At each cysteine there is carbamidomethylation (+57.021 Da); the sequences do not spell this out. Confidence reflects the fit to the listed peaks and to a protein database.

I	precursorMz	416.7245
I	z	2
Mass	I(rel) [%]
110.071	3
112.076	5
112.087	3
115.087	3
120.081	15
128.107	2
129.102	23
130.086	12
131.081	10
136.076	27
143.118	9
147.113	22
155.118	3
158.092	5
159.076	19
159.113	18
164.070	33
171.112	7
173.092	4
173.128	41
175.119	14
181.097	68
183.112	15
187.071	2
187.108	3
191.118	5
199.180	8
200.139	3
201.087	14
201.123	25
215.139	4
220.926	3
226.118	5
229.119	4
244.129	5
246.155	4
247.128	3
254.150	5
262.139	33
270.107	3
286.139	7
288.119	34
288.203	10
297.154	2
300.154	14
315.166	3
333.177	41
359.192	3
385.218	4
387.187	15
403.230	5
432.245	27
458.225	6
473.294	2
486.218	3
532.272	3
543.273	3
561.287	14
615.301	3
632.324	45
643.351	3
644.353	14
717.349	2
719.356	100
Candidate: ISAEVADK
Certainty: near certain
Modified residues: none | Monoisotopic mass: 831.4338 Da | Mass error: +0.8 ppm | Matched intensity: 65% | Cleavages seen: 7 of 7 | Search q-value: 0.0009 | Residues whose order the peaks leave open: none
Annotated peaks: y1-H2O at 129.10; y1-NH3 at 130.09; SA-CO internal at 131.08; VA-CO internal at 143.12; y1 at 147.11; SA internal at 159.08; VA internal at 171.11; AE-CO internal at 173.09; a2 at 173.13; b2-H2O at 183.11; AD internal at 187.07; AE internal at 201.09; b2 at 201.12; EV internal at 229.12; y2-H2O at 244.13; b3-H2O at 254.15; y2 at 262.14; SAE-H2O internal at 270.11; VAD internal at 286.14; SAE internal at 288.12; AEV internal at 300.15; y3-H2O at 315.17; y3 at 333.18; SAEV internal at 387.19; y4 at 432.25; y5-H2O at 543.27; y5 at 561.29; y6-NH3 at 615.30; y6 at 632.32; y7 at 719.36

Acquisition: Sample: Synechococcus elongatus PCC 7942 = FACHB-805. Recorded for this sample: strain: PCC 7942; material: cells; genotype: sucrose export strain (CscB-SPS); extract: streptavidin-enriched biotinylated proteins; comparison: ManS-APEX2 bait versus parent strain without fusion. The digestion used trypsin. Acquired on Q Exactive. Note that fragments of known charge are reported as if singly charged.